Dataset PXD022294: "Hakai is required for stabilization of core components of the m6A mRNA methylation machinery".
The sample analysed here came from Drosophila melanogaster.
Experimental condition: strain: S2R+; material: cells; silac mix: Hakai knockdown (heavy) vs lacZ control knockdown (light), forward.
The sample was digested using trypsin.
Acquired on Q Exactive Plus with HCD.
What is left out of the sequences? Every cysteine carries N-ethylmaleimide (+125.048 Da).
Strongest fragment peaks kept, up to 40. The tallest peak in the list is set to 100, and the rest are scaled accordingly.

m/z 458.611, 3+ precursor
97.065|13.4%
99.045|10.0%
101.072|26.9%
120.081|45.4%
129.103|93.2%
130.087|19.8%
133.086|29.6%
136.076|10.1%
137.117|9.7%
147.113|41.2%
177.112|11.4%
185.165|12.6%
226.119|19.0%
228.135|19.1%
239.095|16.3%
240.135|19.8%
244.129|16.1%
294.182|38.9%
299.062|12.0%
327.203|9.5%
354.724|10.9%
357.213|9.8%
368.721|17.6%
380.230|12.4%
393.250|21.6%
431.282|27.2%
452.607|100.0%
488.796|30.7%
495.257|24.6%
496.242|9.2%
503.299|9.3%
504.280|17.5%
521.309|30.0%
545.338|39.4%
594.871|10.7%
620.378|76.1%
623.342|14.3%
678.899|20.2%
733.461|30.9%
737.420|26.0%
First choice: QGVLDKIVQVFK
Certainty: firm, 99%
Monoisotopic mass: 1372.8078 Da; Intensity explained: 79%; Bonds covered: 10 of 11; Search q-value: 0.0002; Protein match: histidine--tRNA ligase (HisRS, Q8IQX8); Neutral mass: 1372.811 Da; Order taken from the database: Q1-G2
Fragment annotation: 101.072 = a1 | 120.081 = F immonium | 129.103 = y1-H2O | 130.087 = y1-NH3 | 147.113 = y1 | 228.135 = int. VQ | 244.129 = int. DK | 294.182 = y2 | 327.203 = int. VQV | 357.213 = int. LDK | 368.721 = b7-H2O(2+) | 380.230 = b4-H2O | 393.250 = y3 | 431.282 = y7(2+) | 452.607 = precursor-H2O(3+) | 488.796 = y8(2+) | 495.257 = b5-H2O | 496.242 = b5-NH3 | 503.299 = y4-H2O | 504.280 = y4-NH3 | 521.309 = y4 | 545.338 = y9(2+) | 594.871 = y10(2+) | 620.378 = y5 | 733.461 = y6 | 737.420 = b7-NH3